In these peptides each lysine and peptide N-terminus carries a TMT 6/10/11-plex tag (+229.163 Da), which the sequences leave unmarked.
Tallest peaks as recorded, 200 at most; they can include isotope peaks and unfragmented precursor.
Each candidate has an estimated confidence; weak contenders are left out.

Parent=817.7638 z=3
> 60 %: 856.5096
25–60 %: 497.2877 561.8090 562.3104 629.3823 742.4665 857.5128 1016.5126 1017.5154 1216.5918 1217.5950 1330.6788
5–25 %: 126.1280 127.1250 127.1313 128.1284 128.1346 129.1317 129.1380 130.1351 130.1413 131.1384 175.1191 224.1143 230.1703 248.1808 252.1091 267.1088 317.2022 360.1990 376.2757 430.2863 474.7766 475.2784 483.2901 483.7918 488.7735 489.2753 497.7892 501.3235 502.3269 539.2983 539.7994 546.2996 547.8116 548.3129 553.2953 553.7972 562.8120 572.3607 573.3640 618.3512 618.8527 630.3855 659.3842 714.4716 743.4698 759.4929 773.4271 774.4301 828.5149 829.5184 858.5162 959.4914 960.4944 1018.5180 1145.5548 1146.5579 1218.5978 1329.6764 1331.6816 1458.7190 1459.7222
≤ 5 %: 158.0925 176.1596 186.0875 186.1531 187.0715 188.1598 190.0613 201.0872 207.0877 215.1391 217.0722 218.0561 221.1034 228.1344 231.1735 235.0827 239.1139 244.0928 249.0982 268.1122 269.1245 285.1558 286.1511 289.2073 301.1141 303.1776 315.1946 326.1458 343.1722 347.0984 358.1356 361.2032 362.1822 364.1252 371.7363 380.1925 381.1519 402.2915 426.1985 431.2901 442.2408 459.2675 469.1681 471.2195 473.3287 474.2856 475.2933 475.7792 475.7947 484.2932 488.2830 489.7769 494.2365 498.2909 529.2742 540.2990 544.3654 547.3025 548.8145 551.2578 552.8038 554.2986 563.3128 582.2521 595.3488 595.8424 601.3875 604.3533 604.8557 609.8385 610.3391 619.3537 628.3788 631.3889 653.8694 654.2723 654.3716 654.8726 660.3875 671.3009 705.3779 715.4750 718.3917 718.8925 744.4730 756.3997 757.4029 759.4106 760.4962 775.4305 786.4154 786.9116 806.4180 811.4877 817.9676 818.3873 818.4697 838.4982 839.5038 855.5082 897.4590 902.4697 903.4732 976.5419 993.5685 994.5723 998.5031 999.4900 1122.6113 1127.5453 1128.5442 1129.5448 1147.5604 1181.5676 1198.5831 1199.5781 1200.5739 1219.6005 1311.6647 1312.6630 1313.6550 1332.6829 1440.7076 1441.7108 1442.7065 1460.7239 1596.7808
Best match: SLAAGLNHEIAEGGENLSVGQR
Estimated confidence: 0.99
Modified residues: only the fixed ones; Elemental formula: C100[13C]4H172N31[15N]O36; Calculated mass: 2450.2717 Da; Mass error: -0.8 ppm; Backbone bonds with an ion: 21 of 21; Protein's organism: Drosophila melanogaster; Precursor neutral mass: 2450.270 Da; Order not shown by the fragments: none
Explained peaks:
  856.5096 b7
  629.3823 b5
  857.5128 b7 isotope
  561.8090 b9^2+
  1216.5918 y12
  742.4665 b6
  1217.5950 y12 isotope
  562.3104 b9^2+ isotope
  1016.5126 y10
  497.2877 b8^2+
  1330.6788 y13 isotope
  1017.5154 y10 isotope
  1329.6764 y13
  501.3235 b3
  497.7892 b8^2+ isotope
  572.3607 b4
  1145.5548 y11
  230.1703 whole tag
  630.3855 b5 isotope
  1146.5579 y11 isotope
  743.4698 b6 isotope
  127.1313 tag reporter
  773.4271 y7
  175.1191 y1
  430.2863 b2
  553.2953 b9-NH3^2+
  1218.5978 y12 2nd isotope
  1459.7222 y14 isotope
  128.1346 tag reporter
  828.5149 a7
  714.4716 a6
  129.1380 tag reporter
  858.5162 b7 2nd isotope
  488.7735 b8-NH3^2+
  130.1413 tag reporter
  562.8120 b9^2+ 2nd isotope
  267.1088 int. HE
  1458.7190 y14
  126.1280 tag reporter
  553.7972 b9-NH3^2+ isotope
  546.2996 y5
  1331.6816 y13 2nd isotope
  317.2022 b1
  131.1384 tag reporter
  128.1284 tag reporter
  129.1317 tag reporter
  959.4914 y9
  360.1990 y3
  618.3512 b10^2+
  130.1351 tag reporter
  127.1250 tag reporter
  618.8527 b10^2+ isotope
  224.1143 int. NH-CO
  774.4301 y7 isotope
  573.3640 b4 isotope
  1018.5180 y10 2nd isotope
  489.2753 b8-NH3^2+ isotope
  252.1091 int. NH
  960.4944 y9 isotope
  829.5184 a7 isotope
  502.3269 b3 isotope
  659.3842 y6
  381.1519 int. NHE
  239.1139 int. HE-CO
  1127.5453 y11-H2O
  498.2909 b8^2+ 2nd isotope
  1147.5604 y11 2nd isotope
  459.2675 y4
  715.4750 a6 isotope
  1460.7239 y14 2nd isotope
  654.3716 b11^2+ isotope
  249.0982 int. HE-H2O
  653.8694 b11^2+
  1128.5442 y11-H2O isotope
  362.1822 int. HEI-H2O
  343.1722 y3-NH3
  473.3287 a3
  402.2915 a2
  756.3997 y7-NH3
  1441.7108 y14-H2O isotope
  902.4697 y8
  744.4730 b6 2nd isotope
  1199.5781 y12-H2O isotope
  488.2830 b8-H2O^2+
  228.1344 int. LN
  1440.7076 y14-H2O
  547.3025 y5 isotope
  552.8038 b9-H2O^2+
  1312.6630 y13-H2O isotope
  289.2073 a1
  442.2408 y4-NH3
  1198.5831 y12-H2O
  186.0875 int. GQ
  158.0925 y1-NH3
  431.2901 b2 isotope
  993.5685 b8
  660.3875 y6 isotope
  631.3889 b5 2nd isotope
  838.4982 b7-H2O
  380.1925 int. HEI
  544.3654 a4
  1311.6647 y13-H2O
  1200.5739 y12-H2O 2nd isotope
  554.2986 b9-NH3^2+ 2nd isotope
  529.2742 y5-NH3
  610.3391 b10-NH3^2+ isotope
  903.4732 y8 isotope
  285.1558 int. GLN
  244.0928 int. EN
  999.4900 y10-NH3
  358.1356 int. GGEN
  1129.5448 y11-H2O 2nd isotope
  609.8385 b10-NH3^2+
  303.1776 y2
  268.1122 int. HE isotope
  494.2365 int. LNHE
  301.1141 int. GEN
  563.3128 b9^2+ 3rd isotope
  1122.6113 b9
  1313.6550 y13-H2O 2nd isotope
  619.3537 b10^2+ 2nd isotope
  231.1735 whole tag isotope
  286.1511 y2-NH3
  998.5031 y10-H2O
  1219.6005 y12 3rd isotope
  976.5419 b8-NH3
  654.8726 b11^2+ 2nd isotope
  1332.6829 y13 3rd isotope
  601.3875 a5
  1442.7065 y14-H2O 2nd isotope
  757.4029 y7-NH3 isotope
  489.7769 b8-NH3^2+ 2nd isotope
  839.5038 b7-H2O isotope
  718.3917 b12^2+
  361.2032 y3 isotope
  775.4305 y7 2nd isotope
  187.0715 int. EG
  994.5723 b8 isotope
  201.0872 int. AE

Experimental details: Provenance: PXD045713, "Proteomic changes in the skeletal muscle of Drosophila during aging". The biological material was derived from Drosophila melanogaster. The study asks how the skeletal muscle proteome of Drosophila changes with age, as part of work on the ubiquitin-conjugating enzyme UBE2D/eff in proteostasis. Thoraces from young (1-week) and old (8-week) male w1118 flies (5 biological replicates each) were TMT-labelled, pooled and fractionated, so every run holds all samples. Sample conditions: run type: fraction series; strain: w1118; material: thorax (skeletal muscle), male; mixed conditions: age 1 week and 8 weeks; fraction: 15. Proteins were cut into peptides with trypsin. The peptide ions were fragmented by HCD; the mass spectrometer was Orbitrap Fusion.